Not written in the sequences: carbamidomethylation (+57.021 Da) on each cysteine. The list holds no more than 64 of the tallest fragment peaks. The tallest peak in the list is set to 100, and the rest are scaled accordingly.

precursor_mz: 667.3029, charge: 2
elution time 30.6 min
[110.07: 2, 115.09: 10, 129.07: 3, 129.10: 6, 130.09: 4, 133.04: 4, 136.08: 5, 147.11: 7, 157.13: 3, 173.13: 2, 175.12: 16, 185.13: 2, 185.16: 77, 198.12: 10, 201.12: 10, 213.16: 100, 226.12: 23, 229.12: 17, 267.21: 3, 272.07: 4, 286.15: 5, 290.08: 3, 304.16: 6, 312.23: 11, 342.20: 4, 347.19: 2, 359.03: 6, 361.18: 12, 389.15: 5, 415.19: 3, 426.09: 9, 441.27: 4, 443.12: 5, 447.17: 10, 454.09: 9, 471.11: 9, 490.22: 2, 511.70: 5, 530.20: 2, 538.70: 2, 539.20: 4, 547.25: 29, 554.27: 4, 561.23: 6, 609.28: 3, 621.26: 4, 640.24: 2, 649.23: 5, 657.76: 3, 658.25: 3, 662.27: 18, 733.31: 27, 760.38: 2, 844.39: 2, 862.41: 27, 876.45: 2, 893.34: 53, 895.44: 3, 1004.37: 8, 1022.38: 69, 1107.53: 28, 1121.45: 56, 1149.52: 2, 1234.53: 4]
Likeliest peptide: VLVECADGEGER
How sure: 0.99
Runners-up: nothing close
Formula: C53H88N16O22S | Calculated monoisotopic mass: 1332.5980 Da | Error: -5.0 ppm | Bonds covered: 11 of 11 | Source protein: Citramalate synthase (F7D13_02475, A0ABX6EFU2)
Fragment ions:
  213.16 b2
  185.16 a2
  1022.38 y9
  1121.45 y10
  893.34 y8
  547.25 y5
  733.31 y7
  662.27 y6
  229.12 int. VE
  175.12 y1
  361.18 y3
  312.23 b3
  201.12 int. VE-CO
  447.17 y8 2+
  1004.37 y9-H2O
  561.23 y10 2+
  304.16 y2
  389.15 int. VEC
  511.70 y9 2+
  286.15 y2-H2O
  1234.53 y11
  342.20 int. LVE
  133.04 C(cam) immonium
  441.27 b4
  272.07 int. EC-H2O
  290.08 int. EC
  844.39 b8

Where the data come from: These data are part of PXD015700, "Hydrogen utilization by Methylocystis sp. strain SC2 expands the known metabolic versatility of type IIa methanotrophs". Source organism: Methylocystis hydrogenophila. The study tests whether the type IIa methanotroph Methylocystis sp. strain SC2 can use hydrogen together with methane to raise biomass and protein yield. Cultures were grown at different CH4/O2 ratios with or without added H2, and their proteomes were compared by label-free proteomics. Sample details: strain: SC2; material: cells. Protease used: trypsin. Acquisition was done on Q Exactive.